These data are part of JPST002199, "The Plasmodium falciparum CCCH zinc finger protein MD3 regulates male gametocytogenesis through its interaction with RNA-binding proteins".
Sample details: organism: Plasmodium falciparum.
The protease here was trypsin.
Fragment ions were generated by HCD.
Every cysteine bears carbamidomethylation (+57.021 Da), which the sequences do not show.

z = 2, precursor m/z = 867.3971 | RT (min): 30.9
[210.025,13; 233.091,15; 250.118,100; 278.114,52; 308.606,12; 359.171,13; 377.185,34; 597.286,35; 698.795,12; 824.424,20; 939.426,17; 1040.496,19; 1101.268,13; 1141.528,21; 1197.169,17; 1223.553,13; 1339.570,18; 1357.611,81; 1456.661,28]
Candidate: NYVSETTDNISSEFK
ID confidence: high, 99%
Mods: none
Elemental formula: C74H112N18O30
Matched intensity: 79%
Backbone bonds with an ion: 7 of 14
Order not fixed by the main ion series: N1-Y2, S4-E5, N9-I10, S11-K15
Matched peaks: 597.286 is y5, 824.424 is y7, 939.426 is y8, 1040.496 is y9, 1141.528 is y10, 1357.611 is y12, 1456.661 is y13, 278.114 is b2, 377.185 is b3, 359.171 is b3-H2O, 250.118 is a2